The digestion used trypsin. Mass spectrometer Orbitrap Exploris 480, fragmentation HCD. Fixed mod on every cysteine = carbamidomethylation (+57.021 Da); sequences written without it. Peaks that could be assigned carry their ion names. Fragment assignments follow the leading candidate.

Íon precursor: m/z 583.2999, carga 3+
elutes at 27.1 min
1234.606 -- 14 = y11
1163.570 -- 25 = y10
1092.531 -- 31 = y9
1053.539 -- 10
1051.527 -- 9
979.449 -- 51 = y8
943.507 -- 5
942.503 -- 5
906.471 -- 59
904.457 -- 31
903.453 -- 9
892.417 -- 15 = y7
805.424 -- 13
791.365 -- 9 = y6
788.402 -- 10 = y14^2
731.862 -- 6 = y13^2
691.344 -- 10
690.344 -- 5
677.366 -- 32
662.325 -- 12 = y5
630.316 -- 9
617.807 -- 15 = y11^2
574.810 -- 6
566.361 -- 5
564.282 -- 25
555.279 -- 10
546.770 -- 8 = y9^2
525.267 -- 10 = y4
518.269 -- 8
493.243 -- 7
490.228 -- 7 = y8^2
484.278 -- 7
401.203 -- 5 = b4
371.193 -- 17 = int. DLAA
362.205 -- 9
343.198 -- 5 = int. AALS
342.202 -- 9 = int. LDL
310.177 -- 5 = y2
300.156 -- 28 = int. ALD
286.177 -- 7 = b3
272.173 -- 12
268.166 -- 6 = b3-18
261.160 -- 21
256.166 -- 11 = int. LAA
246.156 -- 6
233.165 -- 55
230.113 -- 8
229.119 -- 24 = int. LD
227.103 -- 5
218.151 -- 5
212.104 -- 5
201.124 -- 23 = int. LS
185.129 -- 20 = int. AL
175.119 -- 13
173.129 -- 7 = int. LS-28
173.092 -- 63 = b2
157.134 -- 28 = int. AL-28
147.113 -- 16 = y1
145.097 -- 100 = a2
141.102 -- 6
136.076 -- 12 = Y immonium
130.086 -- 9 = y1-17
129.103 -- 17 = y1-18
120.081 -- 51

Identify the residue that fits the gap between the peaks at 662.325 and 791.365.
Between the peaks lies a gap of 129.040, matching glutamate (E), for which the residue mass is 129.043.

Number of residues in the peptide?
A total of 16 residues.

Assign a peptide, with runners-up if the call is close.
- TALDLAALSTEHSQYK [99%]

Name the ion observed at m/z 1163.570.
The annotation at m/z 1163.570 is y10, which stands for the last 10 residues (ALSTEHSQYK), charge 1+.